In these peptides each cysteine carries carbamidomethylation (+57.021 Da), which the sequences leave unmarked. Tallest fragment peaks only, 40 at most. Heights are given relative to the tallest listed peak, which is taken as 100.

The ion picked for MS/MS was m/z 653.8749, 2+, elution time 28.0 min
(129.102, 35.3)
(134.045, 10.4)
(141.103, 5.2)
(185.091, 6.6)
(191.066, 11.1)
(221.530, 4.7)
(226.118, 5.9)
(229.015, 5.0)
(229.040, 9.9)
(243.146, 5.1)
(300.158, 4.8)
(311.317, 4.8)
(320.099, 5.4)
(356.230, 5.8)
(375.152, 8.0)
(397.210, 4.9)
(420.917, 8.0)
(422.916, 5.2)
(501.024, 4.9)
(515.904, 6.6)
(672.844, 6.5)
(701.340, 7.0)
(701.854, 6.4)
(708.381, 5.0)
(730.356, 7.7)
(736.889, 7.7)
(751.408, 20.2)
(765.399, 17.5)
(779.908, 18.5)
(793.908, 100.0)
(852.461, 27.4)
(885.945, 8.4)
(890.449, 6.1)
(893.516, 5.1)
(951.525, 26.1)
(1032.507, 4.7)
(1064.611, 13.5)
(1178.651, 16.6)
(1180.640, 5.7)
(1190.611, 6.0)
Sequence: KNIVTPRTPPPS (prob. 0.99)
Formula: C58H99N17O17
Share of listed intensity explained: 30%
Protein: Myelin basic protein (MBP, P02686)
Protein positions: 225-236
Species: Homo sapiens
Precursor neutral mass: 1305.735 Da
Peptide ends: one end was not made by the enzyme
Residues the ladder does not order: P6-T8, P10-S12
Peaks accounted for:
300.158,y3
397.210,y4
751.408,y7
852.461,y8
951.525,y9
1064.611,y10
1178.651,y11
243.146,b2
356.230,b3
185.091,y2-H2O
226.118,b2-NH3
893.516,b8-NH3

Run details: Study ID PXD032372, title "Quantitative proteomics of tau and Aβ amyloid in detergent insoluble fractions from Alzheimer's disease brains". Sample source (organism): Homo sapiens. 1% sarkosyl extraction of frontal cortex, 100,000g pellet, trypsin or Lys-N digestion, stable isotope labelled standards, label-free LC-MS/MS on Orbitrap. Enzyme used for proteolysis: Lys-N. Instrument: Orbitrap Eclipse; fragmentation: HCD.